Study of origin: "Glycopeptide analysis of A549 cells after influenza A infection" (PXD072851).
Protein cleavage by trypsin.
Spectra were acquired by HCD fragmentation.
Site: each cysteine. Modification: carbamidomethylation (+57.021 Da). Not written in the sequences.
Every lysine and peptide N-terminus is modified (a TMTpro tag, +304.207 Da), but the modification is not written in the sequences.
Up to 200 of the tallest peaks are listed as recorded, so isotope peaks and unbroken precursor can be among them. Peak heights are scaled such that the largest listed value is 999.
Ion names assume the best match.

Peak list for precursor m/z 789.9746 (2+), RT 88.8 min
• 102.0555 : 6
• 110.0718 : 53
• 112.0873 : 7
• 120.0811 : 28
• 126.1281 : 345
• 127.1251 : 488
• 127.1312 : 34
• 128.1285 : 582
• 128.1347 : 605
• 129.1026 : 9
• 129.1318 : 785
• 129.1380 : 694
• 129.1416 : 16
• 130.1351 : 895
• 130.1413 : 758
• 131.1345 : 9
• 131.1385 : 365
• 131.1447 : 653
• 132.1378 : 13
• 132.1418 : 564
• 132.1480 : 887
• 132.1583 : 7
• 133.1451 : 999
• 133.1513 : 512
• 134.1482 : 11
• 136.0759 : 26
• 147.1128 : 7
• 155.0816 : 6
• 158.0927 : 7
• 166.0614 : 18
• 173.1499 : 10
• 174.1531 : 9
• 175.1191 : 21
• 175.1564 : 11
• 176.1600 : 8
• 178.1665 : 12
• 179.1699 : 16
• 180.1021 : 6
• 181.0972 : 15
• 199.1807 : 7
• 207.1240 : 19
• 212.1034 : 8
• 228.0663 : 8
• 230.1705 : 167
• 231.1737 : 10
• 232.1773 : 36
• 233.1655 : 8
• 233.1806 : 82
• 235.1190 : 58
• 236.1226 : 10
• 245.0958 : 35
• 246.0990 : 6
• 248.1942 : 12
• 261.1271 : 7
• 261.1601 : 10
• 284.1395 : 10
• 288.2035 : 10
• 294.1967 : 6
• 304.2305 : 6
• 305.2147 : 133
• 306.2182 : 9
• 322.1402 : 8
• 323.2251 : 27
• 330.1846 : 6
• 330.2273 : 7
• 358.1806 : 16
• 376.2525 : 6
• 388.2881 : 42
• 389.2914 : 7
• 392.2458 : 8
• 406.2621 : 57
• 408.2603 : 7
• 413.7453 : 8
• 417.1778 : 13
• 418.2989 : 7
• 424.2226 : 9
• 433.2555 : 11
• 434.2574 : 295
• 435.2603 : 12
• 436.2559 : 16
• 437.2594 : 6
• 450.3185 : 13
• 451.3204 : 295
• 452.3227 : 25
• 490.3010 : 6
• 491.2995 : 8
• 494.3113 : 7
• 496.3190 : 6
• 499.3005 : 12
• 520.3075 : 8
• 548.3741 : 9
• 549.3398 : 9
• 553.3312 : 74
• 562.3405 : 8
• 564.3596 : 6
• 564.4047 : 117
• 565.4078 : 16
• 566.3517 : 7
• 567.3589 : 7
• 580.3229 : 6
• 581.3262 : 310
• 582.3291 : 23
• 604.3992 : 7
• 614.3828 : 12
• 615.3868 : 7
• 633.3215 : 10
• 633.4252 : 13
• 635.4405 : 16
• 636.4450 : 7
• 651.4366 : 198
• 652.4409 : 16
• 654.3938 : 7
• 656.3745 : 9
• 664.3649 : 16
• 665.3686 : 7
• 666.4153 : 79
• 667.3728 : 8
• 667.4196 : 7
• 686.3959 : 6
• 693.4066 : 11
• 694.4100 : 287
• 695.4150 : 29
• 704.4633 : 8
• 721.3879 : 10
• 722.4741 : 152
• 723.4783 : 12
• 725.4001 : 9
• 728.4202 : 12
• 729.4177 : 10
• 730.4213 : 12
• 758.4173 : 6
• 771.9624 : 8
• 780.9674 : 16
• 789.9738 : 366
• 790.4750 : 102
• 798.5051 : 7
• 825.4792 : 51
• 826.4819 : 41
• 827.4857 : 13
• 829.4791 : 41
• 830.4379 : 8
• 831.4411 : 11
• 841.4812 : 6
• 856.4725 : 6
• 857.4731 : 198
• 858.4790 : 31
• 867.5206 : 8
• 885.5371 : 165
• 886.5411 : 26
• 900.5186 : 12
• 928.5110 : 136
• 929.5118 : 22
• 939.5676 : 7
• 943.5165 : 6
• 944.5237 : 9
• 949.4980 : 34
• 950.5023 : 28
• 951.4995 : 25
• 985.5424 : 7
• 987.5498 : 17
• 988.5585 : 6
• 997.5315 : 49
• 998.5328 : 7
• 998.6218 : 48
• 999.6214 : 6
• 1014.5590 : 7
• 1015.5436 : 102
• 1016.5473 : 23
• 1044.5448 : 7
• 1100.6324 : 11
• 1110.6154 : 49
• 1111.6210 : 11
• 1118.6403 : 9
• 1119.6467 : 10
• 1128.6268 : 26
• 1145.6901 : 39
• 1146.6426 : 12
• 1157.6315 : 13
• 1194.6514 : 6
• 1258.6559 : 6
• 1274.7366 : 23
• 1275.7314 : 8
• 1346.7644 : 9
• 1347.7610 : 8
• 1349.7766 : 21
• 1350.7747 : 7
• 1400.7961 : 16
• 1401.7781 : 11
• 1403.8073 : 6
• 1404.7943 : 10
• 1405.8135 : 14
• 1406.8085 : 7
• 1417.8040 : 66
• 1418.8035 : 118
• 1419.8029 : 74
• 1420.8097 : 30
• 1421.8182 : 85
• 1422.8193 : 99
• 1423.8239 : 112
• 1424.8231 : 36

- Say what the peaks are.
  451.3204,y1
564.4047,y2
651.4366,y3
722.4741,y4
885.5371,y5
998.6218,y6
1145.6901,y7
434.2574,b1
581.3262,b2
694.4100,b3
857.4731,b4
928.5110,b5
1015.5436,b6
1128.6268,b7
633.4252,y3-H2O
704.4633,y4-H2O
867.5206,y5-H2O
491.2995,y6-NH3²⁺
997.5315,b6-H2O
1110.6154,b7-H2O
406.2621,a1
553.3312,a2
666.4153,a3
829.4791,a4
900.5186,a5
987.5498,a6
1100.6324,a7
780.9674,parent-H2O²⁺
789.9738,parent²⁺
233.1655,internal FI-CO
261.1601,internal FI
322.1402,internal YAS
424.2226,internal FIY
102.0555,E immonium
120.0811,F immonium
136.0759,Y immonium
305.2147,intact tag
126.1281,tag reporter
127.1251,tag reporter
127.1312,tag reporter
128.1285,tag reporter
128.1347,tag reporter
129.1318,tag reporter
129.1380,tag reporter
129.1416,tag reporter
130.1351,tag reporter
130.1413,tag reporter
131.1345,tag reporter
131.1385,tag reporter
131.1447,tag reporter
132.1378,tag reporter
132.1418,tag reporter
132.1480,tag reporter
133.1451,tag reporter
133.1513,tag reporter
134.1482,tag reporter
306.2182,intact tag+i
435.2603,b1+i
452.3227,y1+i
565.4078,y2+i
582.3291,b2+i
652.4409,y3+i
667.4196,a3+i
695.4150,b3+i
723.4783,y4+i
790.4750,parent²⁺+i
858.4790,b4+i
886.5411,y5+i
929.5118,b5+i
988.5585,a6+i
998.5328,b6-H2O+i
999.6214,y6+i
1016.5473,b6+i
1111.6210,b7-H2O+i

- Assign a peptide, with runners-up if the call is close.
  - EFIYASLK, very strong, 99%
Another precursor seems to contribute: MLDGLDPHPM(ox)LPNYK, 3+, precursor 789.09. Ions: b2 549.3398, y2 614.3828, b3 664.3649, b4 721.3879, y4 825.4792, b6 949.4980